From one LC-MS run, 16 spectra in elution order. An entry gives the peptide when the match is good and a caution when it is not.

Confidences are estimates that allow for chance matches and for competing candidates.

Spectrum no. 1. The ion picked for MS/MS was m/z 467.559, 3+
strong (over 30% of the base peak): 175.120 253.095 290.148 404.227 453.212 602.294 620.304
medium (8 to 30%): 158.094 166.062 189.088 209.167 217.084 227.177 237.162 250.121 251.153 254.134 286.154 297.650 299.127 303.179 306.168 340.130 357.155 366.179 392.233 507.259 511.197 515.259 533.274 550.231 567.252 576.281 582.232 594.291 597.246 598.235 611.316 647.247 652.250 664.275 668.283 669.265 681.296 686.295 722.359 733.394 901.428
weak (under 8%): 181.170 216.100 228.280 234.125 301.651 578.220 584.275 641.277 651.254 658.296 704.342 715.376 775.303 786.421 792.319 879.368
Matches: {"NTFHD(-18.01)AISETQR": 0.45, "NTFHDAIS(-18.01)ETQR": 0.30, "NT(-18.01)FHDAISETQR": 0.15, "none of these": 0.10}
Positional isomers that this scan does not fully resolve.
Assigned peaks (best match): 175.120 y1, 303.179 y2, 404.227 y3, 533.274 y4, 620.304 y5, 733.394 y6, 216.100 b2, 597.246 b5, 299.127 b5(2+), 668.283 b6, 158.094 y1-NH3, 286.154 y2-NH3, 515.259 y4-H2O, 602.294 y5-H2O, 301.651 y5-H2O(2+), 715.376 y6-H2O, 786.421 y7-H2O, 651.254 b6-NH3, 189.088 SE-CO internal, 217.084 SE internal

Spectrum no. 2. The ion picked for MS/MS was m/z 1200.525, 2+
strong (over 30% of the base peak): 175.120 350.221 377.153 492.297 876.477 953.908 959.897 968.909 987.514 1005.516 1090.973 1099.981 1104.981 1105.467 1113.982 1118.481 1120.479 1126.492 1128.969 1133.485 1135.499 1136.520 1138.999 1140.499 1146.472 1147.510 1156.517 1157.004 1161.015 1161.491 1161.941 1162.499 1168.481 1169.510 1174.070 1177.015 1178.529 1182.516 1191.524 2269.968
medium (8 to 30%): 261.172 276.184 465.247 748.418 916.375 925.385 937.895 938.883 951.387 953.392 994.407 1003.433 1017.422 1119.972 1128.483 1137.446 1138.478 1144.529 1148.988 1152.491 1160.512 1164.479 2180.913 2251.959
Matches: {"VIHDSQNNYDREQQQGLFR + an iron(III) ion in place of three protons (+52.911 Da) (site open)": 0.40, "none of these": 0.60}
Assigned peaks: 175.120 y1, 492.297 y4, 748.418 y6, 876.477 y7, 1005.516 y8, 350.221 b3, 465.247 b4, 987.514 y8-H2O, 916.375 y14-NH3(2+), 959.897 y15-NH3(2+), 1191.524 parent-H2O(2+)

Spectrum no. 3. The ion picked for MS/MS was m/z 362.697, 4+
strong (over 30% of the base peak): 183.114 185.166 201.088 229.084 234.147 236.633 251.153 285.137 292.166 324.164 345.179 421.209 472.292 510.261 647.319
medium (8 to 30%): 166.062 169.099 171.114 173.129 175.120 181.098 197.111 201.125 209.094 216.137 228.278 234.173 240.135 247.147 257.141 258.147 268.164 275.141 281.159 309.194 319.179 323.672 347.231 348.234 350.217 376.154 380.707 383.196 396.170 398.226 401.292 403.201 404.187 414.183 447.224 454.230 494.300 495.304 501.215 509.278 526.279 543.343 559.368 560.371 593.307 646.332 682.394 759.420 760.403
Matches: {"YKEPAVIHFQ(+0.98)SK": 0.98}
Chemical formula: C68H102N16O19
Theoretical neutral mass: 1446.7507 Da
Explained intensity: 35%
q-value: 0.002
Assigned peaks: 234.147 y2, 510.261 y4, 647.319 y5, 324.164 y5(2+), 760.403 y6, 380.707 y6(2+), 292.166 b2, 421.209 b3, 216.137 y2-H2O, 345.179 y3-H2O, 275.141 b2-NH3, 403.201 b3-H2O, 404.187 b3-NH3, 414.183 HFQ(+0.98) internal, 501.215 HFQ(+0.98)S internal

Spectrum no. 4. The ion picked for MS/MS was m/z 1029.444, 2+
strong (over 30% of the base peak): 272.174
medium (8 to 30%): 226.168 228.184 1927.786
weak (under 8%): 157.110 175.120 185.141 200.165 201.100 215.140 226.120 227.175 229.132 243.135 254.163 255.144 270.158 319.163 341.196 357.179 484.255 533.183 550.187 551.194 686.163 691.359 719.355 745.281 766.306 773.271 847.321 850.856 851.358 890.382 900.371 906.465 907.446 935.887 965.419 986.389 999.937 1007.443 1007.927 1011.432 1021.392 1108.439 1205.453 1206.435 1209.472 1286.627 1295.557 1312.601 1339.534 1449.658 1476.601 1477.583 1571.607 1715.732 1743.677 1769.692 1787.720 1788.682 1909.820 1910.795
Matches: {"LENPQHGNFNEQLPDPR plus an iron(III) ion in place of three protons (+52.911 Da), site not determined": 0.90}
Assigned peaks: 175.120 y1, 272.174 y2, 484.255 y4, 1021.392 y8, 1339.534 y11, 1476.601 y12, 851.358 y14(2+), 243.135 b2, 357.179 b3, 719.355 b6, 157.110 y1-H2O, 254.163 y2-H2O, 255.144 y2-NH3, 1769.692 b15-NH3, 215.140 a2, 691.359 a6, 226.120 PQ internal

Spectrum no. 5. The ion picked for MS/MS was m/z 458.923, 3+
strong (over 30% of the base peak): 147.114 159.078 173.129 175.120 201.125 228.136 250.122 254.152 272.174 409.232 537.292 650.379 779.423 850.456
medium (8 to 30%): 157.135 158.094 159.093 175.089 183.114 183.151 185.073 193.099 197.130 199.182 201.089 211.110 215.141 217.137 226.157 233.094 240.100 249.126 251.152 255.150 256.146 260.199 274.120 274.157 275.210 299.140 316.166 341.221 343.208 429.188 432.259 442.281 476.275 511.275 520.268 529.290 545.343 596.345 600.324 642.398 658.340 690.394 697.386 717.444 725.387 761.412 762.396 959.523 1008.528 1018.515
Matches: {"S(-18.01)AILSAAELQHPR": 0.60, "none of these": 0.40}
Assigned peaks: 175.120 y1, 272.174 y2, 409.232 y3, 537.292 y4, 650.379 y5, 779.423 y6, 850.456 y7, 1008.528 y9, 254.152 b3, 596.345 b7, 725.387 b8, 158.094 y1-NH3, 255.150 y2-NH3, 520.268 y4-NH3, 761.412 y6-H2O, 762.396 y6-NH3, 226.157 a3, 159.078 SA internal, 173.129 LS-CO internal, 183.114 LS-H2O internal, 201.089 AE internal, 201.125 LS internal

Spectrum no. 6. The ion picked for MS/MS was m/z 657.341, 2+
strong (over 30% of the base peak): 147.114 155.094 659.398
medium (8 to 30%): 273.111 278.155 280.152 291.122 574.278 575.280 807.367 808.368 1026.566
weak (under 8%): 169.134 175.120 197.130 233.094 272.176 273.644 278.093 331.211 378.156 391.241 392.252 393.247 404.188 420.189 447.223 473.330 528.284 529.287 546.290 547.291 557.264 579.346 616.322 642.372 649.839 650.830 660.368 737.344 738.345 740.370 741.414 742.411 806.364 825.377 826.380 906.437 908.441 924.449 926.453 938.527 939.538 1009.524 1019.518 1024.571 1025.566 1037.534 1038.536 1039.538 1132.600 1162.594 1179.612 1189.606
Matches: {"HH(+15.99)SPVYSVIMK": 0.45, "H(+15.99)HSPVYSVIMK": 0.30, "none of these": 0.25}
Positional isomers that this scan does not fully resolve.
Assigned peaks (best match): 147.114 y1, 278.155 y2, 391.241 y3, 291.122 b2, 378.156 b3, 574.278 b5, 737.344 b6, 273.111 b2-H2O, 806.364 b7-H2O, 575.280 b10-H2O(2+)

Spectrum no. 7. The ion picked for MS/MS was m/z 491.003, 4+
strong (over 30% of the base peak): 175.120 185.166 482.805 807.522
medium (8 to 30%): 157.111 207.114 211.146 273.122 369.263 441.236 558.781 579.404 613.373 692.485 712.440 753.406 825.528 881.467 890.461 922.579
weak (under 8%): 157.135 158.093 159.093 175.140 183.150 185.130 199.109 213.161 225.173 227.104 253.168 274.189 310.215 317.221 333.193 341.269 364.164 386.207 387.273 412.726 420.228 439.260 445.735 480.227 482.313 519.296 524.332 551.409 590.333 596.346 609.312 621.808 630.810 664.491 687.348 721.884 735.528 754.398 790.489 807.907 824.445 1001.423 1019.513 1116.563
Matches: {"IAYGDGVDK(+57.02)HTDLVSWK": 0.15, "IAYGDGVDKH(+57.02)TDLVSWK": 0.10, "none of these": 0.75}
Positional isomers that this scan does not fully resolve.
Assigned peaks (best match): 333.193 y2, 420.228 y3, 519.296 y4, 185.130 b2, 480.227 b9-NH3(2+), 157.135 a2, 159.093 immonium W

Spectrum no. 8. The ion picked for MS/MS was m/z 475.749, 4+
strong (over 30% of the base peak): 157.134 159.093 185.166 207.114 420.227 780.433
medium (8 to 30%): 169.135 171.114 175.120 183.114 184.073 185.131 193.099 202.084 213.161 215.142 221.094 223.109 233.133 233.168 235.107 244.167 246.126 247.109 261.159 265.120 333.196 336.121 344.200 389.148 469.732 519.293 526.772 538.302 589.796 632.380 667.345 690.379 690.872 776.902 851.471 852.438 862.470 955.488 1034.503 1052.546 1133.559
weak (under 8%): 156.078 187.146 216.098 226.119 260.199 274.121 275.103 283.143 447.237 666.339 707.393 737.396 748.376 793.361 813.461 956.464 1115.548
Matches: {"IAYGDGVD(-18.01)KHTELVSWK": 0.70, "IAYGD(-18.01)GVDKHTELVSWK": 0.10, "none of these": 0.20}
Positional isomers that this scan does not fully resolve.
Assigned peaks (best match): 333.196 y2, 420.227 y3, 519.293 y4, 632.380 y5, 862.470 y7, 690.872 y12(2+), 748.376 y13(2+), 776.902 y14(2+), 185.131 b2, 157.134 a2, 336.121 YGD internal, 159.093 immonium W

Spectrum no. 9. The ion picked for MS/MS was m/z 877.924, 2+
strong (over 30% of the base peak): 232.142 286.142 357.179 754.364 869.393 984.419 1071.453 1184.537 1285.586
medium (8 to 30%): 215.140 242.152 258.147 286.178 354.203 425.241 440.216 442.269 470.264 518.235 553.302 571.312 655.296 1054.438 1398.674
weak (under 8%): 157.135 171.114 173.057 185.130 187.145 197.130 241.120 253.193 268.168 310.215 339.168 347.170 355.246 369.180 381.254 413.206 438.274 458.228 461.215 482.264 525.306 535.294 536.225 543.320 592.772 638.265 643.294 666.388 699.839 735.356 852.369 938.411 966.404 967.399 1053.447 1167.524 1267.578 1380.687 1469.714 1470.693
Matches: {"DGLALTLSN(+0.98)DVHGNDGR": 0.99}
Chemical formula: C71H115N23O29
Theoretical neutral mass: 1753.8231 Da
Explained intensity: 89%
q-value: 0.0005
Assigned peaks: 232.142 y2, 347.170 y3, 461.215 y4, 518.235 y5, 655.296 y6, 754.364 y7, 869.393 y8, 984.419 y9, 1071.453 y10, 536.225 y10(2+), 1184.537 y11, 592.772 y11(2+), 1285.586 y12, 643.294 y12(2+), 1398.674 y13, 699.839 y13(2+), 1469.714 y14, 735.356 y14(2+), 173.057 b2, 286.142 b3, 357.179 b4, 470.264 b5, 571.312 b6, 638.265 y6-NH3, 852.369 y8-NH3, 966.404 y9-H2O, 967.399 y9-NH3, 1053.447 y10-H2O, 1267.578 y12-H2O, 339.168 b4-H2O, 553.302 b6-H2O, 666.388 b7-H2O, 258.147 a3, 442.269 a5, 543.320 a6, 157.135 LA-CO internal, 171.114 GL internal, 185.130 LA internal, 187.145 LT-CO internal, 197.130 LT-H2O internal, 215.140 LT internal, 242.152 GLA internal, 268.168 ALT-H2O internal, 286.178 ALT internal

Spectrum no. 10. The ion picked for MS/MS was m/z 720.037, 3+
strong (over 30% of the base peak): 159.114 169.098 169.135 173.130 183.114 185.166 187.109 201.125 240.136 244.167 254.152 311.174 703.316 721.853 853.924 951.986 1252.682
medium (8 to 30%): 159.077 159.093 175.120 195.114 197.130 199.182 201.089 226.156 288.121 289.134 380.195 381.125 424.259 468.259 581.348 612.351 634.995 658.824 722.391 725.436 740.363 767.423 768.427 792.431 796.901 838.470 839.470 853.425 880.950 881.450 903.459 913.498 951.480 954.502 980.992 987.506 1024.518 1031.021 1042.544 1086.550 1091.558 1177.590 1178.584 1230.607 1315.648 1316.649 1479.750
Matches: {"VSAPVNLYHSHDAWLAH(+15.99)PK": 0.40, "none of these": 0.60}
Assigned peaks: 244.167 y2, 468.259 y4, 581.348 y5, 767.423 y6, 838.470 y7, 1177.590 y10, 187.109 b2, 881.450 b16(2+), 226.156 y2-H2O, 380.195 y3-NH3, 169.098 b2-H2O, 240.136 b3-H2O, 159.114 a2, 311.174 PVN internal, 424.259 PVNL internal, 159.093 immonium W

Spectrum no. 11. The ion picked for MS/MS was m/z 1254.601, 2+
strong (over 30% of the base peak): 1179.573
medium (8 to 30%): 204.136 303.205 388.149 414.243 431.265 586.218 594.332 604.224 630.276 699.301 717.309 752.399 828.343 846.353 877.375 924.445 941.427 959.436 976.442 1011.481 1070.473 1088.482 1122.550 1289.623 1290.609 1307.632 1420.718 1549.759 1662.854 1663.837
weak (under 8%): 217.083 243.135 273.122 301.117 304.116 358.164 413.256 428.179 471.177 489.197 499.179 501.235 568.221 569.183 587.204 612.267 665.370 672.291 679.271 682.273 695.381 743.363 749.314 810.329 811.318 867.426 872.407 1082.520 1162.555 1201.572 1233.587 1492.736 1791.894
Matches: no confident match

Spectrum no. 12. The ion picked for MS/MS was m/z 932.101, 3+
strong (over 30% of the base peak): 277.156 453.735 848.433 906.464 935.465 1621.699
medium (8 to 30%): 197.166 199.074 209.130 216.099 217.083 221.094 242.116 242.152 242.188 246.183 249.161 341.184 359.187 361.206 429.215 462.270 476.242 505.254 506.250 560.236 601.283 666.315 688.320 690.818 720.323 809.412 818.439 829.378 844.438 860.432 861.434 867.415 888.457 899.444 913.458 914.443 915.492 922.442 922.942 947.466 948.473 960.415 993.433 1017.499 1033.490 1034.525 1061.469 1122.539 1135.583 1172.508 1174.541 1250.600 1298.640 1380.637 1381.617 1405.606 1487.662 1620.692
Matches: unknown

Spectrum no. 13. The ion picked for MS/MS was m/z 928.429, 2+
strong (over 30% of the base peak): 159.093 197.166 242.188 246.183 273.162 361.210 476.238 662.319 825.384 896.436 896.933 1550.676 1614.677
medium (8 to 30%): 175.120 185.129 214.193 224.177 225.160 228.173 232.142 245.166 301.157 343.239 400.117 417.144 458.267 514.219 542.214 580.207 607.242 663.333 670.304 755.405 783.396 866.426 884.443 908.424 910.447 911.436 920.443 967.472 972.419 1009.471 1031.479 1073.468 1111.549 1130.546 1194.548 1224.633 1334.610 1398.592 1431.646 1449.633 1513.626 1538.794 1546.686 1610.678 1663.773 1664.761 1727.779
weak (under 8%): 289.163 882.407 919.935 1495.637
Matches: {"KITDD(-18.01)DLTM(+15.99)YWDDVK": 0.45, "KITDDD(-18.01)LTM(+15.99)YWDDVK": 0.45}
Positional isomers that this scan does not fully resolve.
Assigned peaks (best match): 246.183 y2, 361.210 y3, 476.238 y4, 662.319 y5, 825.384 y6, 972.419 y7, 1073.468 y8, 1398.592 y11, 1513.626 y12, 1614.677 y13, 242.188 b2, 343.239 b3, 458.267 b4, 670.304 b6, 783.396 b7, 884.443 b8, 1031.479 b9, 1194.548 b10, 1495.637 b12, 1610.678 b13, 228.173 y2-H2O, 908.424 y7-CH4SO, 1009.471 y8-CH4SO, 1449.633 y12-CH4SO, 1550.676 y13-CH4SO, 224.177 b2-H2O, 225.160 b2-NH3, 866.426 b8-H2O, 1130.546 b10-CH4SO, 1431.646 b12-CH4SO, 1546.686 b13-CH4SO, 214.193 a2, 896.436 parent-CH4SO(2+), 417.144 WDD internal, 580.207 YWDD internal, 159.093 immonium W, 896.933 parent-CH4SO(2+) 13C

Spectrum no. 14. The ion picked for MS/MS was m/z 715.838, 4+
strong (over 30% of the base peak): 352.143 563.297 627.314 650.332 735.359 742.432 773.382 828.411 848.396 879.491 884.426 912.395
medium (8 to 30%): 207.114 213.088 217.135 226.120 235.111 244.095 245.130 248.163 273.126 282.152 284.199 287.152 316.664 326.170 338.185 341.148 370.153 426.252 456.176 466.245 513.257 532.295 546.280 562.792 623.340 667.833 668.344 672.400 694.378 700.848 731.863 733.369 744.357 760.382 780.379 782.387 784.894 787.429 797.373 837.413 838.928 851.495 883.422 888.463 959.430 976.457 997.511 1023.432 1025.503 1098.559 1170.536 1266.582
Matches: {"AIVMAHAPD(-18.01)HVEFSVSFQDM(+15.99)SPQYR": 0.85, "none of these": 0.15}
Chemical formula: C127H186N34O38S2
Theoretical neutral mass: 2859.3109 Da
Explained intensity: 53%
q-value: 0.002
Assigned peaks: 338.185 y2, 466.245 y3, 563.297 y4, 282.152 y4(2+), 650.332 y5, 797.373 y6, 912.395 y7, 284.199 b3, 623.340 b6, 694.378 b7, 1025.503 b10, 513.257 b10(2+), 562.792 b11(2+), 627.314 b12(2+), 700.848 b13(2+), 744.357 b14(2+), 837.413 b16(2+), 316.664 y5-H2O(2+), 733.369 y6-CH4SO, 848.396 y7-CH4SO, 976.457 y8-CH4SO, 1023.432 y8-NH3, 735.359 b14-H2O(2+), 784.894 b15-H2O(2+), 828.411 b16-H2O(2+), 997.511 a10, 207.114 FS-CO internal, 226.120 PQ internal, 235.111 FS internal, 244.095 QD internal

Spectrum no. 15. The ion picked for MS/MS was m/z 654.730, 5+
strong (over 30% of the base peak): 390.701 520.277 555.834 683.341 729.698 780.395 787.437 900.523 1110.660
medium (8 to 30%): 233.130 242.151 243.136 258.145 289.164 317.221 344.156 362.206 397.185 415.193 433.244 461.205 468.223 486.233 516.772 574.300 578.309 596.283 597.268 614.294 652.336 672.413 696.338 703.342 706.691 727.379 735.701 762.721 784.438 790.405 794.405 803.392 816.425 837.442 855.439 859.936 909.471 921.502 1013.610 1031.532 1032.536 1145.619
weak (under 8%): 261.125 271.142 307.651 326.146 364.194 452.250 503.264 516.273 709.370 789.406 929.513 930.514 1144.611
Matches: {"(+42.01)-FRVEPLHPDQDQTLVHYSVWPYSASQK": 0.75, "none of these": 0.25}
Assigned peaks: 362.206 y3, 433.244 y4, 520.277 y5, 683.341 y6, 780.395 y7, 390.701 y7(2+), 574.300 b4, 784.438 b6, 921.502 b7, 803.392 b13(2+), 859.936 b14(2+), 909.471 b15(2+), 652.336 b16(3+), 706.691 b17(3+), 735.701 b18(3+), 258.145 y2-NH3, 452.250 b7-H2O(2+)

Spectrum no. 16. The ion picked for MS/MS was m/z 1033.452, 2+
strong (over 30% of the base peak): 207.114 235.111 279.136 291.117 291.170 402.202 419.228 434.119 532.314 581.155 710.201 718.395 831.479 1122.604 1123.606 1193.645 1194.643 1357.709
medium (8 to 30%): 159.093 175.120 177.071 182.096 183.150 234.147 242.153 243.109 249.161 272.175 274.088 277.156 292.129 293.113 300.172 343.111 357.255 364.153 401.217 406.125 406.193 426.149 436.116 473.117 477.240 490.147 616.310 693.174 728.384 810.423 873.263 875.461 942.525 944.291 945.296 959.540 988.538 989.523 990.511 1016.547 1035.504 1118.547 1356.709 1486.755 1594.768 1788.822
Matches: {"(+27.99)-MNC(+57.02)M(+15.99)EYAYQLWLQGSK": 0.90}
Chemical formula: C90H132N22O28S3
Theoretical neutral mass: 2064.8744 Da
Explained intensity: 60%
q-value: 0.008
Assigned peaks: 234.147 y2, 291.170 y3, 419.228 y4, 532.314 y5, 718.395 y6, 831.479 y7, 959.540 y8, 1122.604 y9, 1193.645 y10, 1356.709 y11, 274.088 b2, 434.119 b3, 581.155 b4, 710.201 b5, 873.263 b6, 401.217 y4-H2O, 402.202 y4-NH3, 693.174 b5-NH3, 406.125 a3, 207.114 YA-CO internal, 235.111 YA internal, 242.153 QL internal, 292.129 YQ internal, 293.113 EY internal, 300.172 LW internal, 364.153 EYA internal, 159.093 immonium W, 1123.606 y9 13C

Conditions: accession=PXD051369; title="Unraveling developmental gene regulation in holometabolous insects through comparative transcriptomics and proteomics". The sample was prepared from Bombyx mori. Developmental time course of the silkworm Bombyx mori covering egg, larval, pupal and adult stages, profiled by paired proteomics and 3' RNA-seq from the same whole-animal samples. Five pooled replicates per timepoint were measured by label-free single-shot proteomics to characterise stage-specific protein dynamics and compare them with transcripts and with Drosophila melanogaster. The sample: material: whole animal; time: egg, freshly laid (white); stage: egg. The proteins had been digested by trypsin. The mass spectrometer used was Orbitrap Exploris 480, with HCD as the fragmentation method.